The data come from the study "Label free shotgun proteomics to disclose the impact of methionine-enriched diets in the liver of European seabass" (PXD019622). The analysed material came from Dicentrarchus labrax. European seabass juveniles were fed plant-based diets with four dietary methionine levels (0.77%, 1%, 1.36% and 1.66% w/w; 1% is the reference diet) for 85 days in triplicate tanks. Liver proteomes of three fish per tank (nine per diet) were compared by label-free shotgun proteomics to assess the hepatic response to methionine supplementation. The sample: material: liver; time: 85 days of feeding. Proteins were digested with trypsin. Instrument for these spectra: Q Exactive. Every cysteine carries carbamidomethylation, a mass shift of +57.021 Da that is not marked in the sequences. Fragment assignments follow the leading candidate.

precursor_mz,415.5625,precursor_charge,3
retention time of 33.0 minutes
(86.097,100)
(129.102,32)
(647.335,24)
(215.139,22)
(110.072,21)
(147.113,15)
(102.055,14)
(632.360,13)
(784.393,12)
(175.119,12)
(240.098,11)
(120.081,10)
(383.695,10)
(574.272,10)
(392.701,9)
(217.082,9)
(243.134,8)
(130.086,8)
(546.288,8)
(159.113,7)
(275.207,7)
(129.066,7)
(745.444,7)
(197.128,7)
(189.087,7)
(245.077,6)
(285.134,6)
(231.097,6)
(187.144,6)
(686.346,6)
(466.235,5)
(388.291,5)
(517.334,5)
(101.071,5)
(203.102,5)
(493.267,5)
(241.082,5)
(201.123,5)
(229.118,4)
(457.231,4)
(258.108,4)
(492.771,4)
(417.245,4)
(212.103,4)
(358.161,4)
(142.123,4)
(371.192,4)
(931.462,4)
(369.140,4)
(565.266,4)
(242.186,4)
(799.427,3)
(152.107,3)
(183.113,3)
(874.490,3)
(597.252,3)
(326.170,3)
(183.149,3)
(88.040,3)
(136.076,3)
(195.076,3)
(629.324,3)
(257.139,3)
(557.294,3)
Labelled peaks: 86.097 L/I immonium | 129.102 y1-H2O+ | 215.139 a2+ | 147.113 y1+ | 102.055 E immonium | 632.360 y5+ | 243.134 b2+ | 130.086 y1-NH3+ | 275.207 y2+ | 745.444 y6+ | 388.291 y3+ | 517.334 y4+ | 101.071 Q immonium | 493.267 y8-NH3++ | 492.771 y8-H2O++ | 358.161 internal EID | 371.192 b3+ | 874.490 y7+ | 88.040 D immonium | 557.294 y9-H2O++
Candidate peptides: {"LEQEIDELKK": 0.99}
PTMs: none; Elemental formula: C54H93N13O20; Theoretical neutral mass: 1243.6660 Da; Precursor mass error: -0.3 ppm; Share of listed intensity explained: 49%; Source protein: FinTRIM family, member 82 (ftr82, A0A8P4GAA8); Location: 279-288
Probably mixed in: VSEFHTELER (3+), giving 175.119 y1+ | 417.245 y3+ | 546.288 y4+ | 647.335 y5+ | 784.393 y6+ | 931.462 y7+